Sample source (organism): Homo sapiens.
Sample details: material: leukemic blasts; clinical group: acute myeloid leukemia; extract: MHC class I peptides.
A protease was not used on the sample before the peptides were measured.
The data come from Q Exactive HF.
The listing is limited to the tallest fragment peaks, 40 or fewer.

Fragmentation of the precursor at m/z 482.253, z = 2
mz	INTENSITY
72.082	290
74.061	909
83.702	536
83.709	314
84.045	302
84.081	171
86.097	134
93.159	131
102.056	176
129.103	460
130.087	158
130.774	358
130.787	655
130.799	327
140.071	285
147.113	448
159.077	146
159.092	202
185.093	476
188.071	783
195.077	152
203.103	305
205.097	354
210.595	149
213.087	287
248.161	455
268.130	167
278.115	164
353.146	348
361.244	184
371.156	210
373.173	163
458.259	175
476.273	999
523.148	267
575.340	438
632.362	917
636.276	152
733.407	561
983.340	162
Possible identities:
1. ETTGVDITK (0.99)
PTMs: none; Monoisotopic mass: 962.4920 Da; Explained intensity: 57%; Bond coverage: 7 of 8; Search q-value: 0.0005
Matched peaks:
y1 147.11
y2 248.16
y3 361.24
y4 476.27
y5 575.34
y6 632.36
y7 733.41
y1-H2O 129.10
y1-NH3 130.09
y4-H2O 458.26
b2-H2O 213.09
b4-H2O 371.16
a1 102.06
a2 203.10
TG internal 159.08
TGVD internal 373.17
immonium V 72.08
immonium T 74.06
immonium E-H2O 84.05
immonium K-NH3 84.08
immonium L/I 86.10